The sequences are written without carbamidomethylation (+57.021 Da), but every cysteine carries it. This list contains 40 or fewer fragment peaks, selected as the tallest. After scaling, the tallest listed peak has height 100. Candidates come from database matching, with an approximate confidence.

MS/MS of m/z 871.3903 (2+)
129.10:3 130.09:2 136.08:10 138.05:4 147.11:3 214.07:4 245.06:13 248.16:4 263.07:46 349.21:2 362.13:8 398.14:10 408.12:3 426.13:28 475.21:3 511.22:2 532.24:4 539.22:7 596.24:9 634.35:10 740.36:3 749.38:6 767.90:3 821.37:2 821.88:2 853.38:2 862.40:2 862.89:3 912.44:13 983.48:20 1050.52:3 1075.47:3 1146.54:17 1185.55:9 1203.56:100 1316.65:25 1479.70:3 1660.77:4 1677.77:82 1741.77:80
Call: [Formyl]-SM[Oxidation]YIGYAYDRETTK, 0.80; S[Formyl]M[Oxidation]YIGYAYDRETTK, 0.10
These differ only in where the modification sits.
From protein: Type IX secretion system membrane protein PorP/SprF (Fjoh_3951, A5FCV6)
Location: 260-273
Taxon: Flavobacterium johnsoniae
Precursor neutral mass: 1740.766 Da
Peak labels, taking the likeliest candidate: 147.11 -> y1, 248.16 -> y2, 349.21 -> y3, 634.35 -> y5, 749.38 -> y6, 912.44 -> y7, 983.48 -> y8, 1146.54 -> y9, 1203.56 -> y10, 1316.65 -> y11, 1479.70 -> y12, 740.36 -> y12++, 263.07 -> b2, 426.13 -> b3, 539.22 -> b4, 596.24 -> b5, 129.10 -> y1-H2O, 130.09 -> y1-NH3, 1185.55 -> y10-H2O, 245.06 -> b2-H2O, 362.13 -> b3-CH4SO, 408.12 -> b3-H2O, 475.21 -> b4-CH4SO, 532.24 -> b5-CH4SO, 398.14 -> a3, 511.22 -> a4, 1741.77 -> p, 136.08 -> imm. Y

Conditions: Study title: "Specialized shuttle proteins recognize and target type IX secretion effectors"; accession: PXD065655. The sample was taken from Flavobacterium johnsoniae. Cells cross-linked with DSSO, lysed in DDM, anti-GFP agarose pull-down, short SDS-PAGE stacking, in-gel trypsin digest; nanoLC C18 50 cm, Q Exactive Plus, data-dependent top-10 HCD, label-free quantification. Recorded for this sample: strain: CJ1827 (streptomycin-resistant derivative of ATCC 17061); material: cell lysate; medium: Casitone Yeast Extract (CYE); extract: anti-GFP co-immunoprecipitation after DSSO cross-linking. Digested with trypsin. Mass spectrometer: Q Exactive Plus. Note that fragments of known charge are reported as if singly charged.